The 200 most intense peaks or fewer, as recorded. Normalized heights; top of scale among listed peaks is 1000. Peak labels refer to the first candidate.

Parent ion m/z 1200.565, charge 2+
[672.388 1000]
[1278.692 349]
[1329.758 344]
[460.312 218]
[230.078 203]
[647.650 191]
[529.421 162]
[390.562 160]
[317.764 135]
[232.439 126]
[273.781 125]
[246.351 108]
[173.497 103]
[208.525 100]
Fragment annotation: {"230.078": "b2", "460.312": "y4", "672.388": "y6"}
Candidate: NDVDNGEFTMDLYTLPDSLLK (0.60); alternatively something unlisted (0.40)
Neutral mass: 2399.115 Da

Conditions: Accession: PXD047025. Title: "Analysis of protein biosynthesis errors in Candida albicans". The sample analysed here came from Candida albicans. Experimental condition: strain: T0; genotype: wild type; material: cells; medium: YPD; time: exponential phase (OD 1.0-1.5). Digest: trypsin. The instrument used was Q Exactive.